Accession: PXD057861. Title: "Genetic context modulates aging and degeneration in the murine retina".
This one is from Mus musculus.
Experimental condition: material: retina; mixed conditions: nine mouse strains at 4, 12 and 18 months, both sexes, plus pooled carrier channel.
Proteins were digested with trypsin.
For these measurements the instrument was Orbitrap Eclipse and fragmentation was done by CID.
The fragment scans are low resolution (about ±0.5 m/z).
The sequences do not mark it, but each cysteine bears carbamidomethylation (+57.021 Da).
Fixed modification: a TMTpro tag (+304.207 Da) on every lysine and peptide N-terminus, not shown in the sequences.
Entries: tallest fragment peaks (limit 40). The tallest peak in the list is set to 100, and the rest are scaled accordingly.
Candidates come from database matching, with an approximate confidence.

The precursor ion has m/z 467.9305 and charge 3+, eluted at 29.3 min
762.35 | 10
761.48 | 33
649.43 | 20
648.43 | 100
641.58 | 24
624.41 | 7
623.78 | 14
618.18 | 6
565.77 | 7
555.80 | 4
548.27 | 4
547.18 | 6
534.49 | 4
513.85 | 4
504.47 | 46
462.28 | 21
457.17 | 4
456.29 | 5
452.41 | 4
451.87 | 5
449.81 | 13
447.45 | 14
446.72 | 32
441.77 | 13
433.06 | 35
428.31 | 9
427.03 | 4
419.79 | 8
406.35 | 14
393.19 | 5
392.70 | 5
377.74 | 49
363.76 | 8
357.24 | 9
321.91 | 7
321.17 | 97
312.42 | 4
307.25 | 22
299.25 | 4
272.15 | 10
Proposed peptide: AQHLGESTVR, probability 99%
Calculated monoisotopic mass: 1400.7697 Da; Precursor mass error: +0.0 ppm; Share of listed intensity explained: 62%; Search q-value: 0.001; Source protein: ATP synthase F(1) complex catalytic subunit beta, mitochondrial (Atp5f1b, P56480); Protein positions: 100-109; Neutral mass: 1400.770 Da
Assigned peaks: 648.43: y6 | 321.17: b3²⁺ | 377.74: b4²⁺ | 504.47: b2 | 761.48: y7 | 641.58: b3 | 649.43: y6 M+1 | 406.35: b5²⁺ | 449.81: y8²⁺ | 762.35: y7 M+1 | 357.24: y3-H2O | 624.41: b3-NH3 | 513.85: y9²⁺